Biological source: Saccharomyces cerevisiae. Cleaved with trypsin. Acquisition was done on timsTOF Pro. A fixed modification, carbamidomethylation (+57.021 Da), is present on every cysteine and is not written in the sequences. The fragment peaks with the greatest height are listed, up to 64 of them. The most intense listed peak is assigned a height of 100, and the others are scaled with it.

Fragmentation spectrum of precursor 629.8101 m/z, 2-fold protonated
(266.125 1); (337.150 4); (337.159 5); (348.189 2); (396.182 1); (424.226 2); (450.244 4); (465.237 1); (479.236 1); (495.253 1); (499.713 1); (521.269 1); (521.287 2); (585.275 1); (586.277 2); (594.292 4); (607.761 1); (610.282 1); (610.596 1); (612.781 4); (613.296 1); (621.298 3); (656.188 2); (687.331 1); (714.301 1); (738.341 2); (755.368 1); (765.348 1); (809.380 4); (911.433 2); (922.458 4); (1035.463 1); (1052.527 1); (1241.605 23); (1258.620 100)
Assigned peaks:
- y3, 348.189
- y4, 495.253
- y5, 610.282
- y6, 738.341
- y7, 809.380
- y8, 922.458
- y10^2, 594.292
- b3, 337.159
- b4, 450.244
- b5, 521.287
- b8, 911.433
- y7-H2O^2, 396.182
- parent-NH3^2, 621.298
- parent, 1258.620
Suggested sequence: AHQLAQDFNSK, confident, 99%
Mods: none; Molecular formula: C54H83N17O18; Mass error: -3.6 ppm; Intensity explained: 72%; Bonds covered: 7 of 10; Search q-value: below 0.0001; Taxon: Saccharomyces cerevisiae; Observed mass: 1257.606 Da; Stretches of unproven order: H2-Q3, N9-K11